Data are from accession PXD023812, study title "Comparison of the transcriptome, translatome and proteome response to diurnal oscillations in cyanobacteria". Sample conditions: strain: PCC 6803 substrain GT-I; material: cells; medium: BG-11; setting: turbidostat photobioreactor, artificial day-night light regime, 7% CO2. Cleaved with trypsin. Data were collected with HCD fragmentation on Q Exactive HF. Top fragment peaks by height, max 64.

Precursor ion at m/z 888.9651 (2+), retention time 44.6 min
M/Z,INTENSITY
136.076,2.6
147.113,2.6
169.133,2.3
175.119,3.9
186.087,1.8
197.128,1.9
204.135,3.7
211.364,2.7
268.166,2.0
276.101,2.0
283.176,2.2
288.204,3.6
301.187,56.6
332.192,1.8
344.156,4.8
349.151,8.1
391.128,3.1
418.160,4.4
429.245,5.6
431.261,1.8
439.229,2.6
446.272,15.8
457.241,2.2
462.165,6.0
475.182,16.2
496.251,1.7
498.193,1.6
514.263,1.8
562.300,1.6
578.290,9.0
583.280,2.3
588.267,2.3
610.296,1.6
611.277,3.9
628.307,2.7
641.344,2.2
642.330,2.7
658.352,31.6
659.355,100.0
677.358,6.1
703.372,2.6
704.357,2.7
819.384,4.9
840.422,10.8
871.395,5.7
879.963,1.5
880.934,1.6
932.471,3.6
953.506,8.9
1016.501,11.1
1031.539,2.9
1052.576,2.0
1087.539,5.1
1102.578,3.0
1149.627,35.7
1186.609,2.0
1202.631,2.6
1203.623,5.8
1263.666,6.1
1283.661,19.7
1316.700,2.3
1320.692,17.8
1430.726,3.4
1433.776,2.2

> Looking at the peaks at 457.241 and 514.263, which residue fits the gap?
Here the gap is 57.022, a match for glycine (G) with its residue mass of 57.021.

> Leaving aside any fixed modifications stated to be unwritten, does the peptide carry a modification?
No.

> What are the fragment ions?
| m/z | ion |
|---|---|
| 175.119 | y1 |
| 578.290 | y6 |
| 677.358 | y7 |
| 840.422 | y8 |
| 953.506 | y9 |
| 1052.576 | y10 |
| 1149.627 | y11 |
| 1263.666 | y12 |
| 1320.692 | y13 |
| 1433.776 | y14 |
| 344.156 | b5 |
| 457.241 | b6 |
| 514.263 | b7 |
| 628.307 | b8 |
| 439.229 | b6-18 |
| 496.251 | b7-18 |
| 610.296 | b8-18 |
| 611.277 | b8-17 |
| 429.245 | a6 |
| 879.963 | precursor-18^2 |
| 169.133 | internal PV-28 |
| 197.128 | internal PV |
| 136.076 | Y immonium |

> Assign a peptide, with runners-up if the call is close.
AGASGIGNPVLYVGSTTGR
Match confidence: confident
Likely co-fragmented peptide: QGYFPVAPTDTAQDIR, charge 2, m/z 889.94; its peaks: b2 186.087, y2 288.204, b3 349.151, y6 703.372, y9 1016.501, y10 1087.539, y11 1186.609, y12 1283.661, y13 1430.726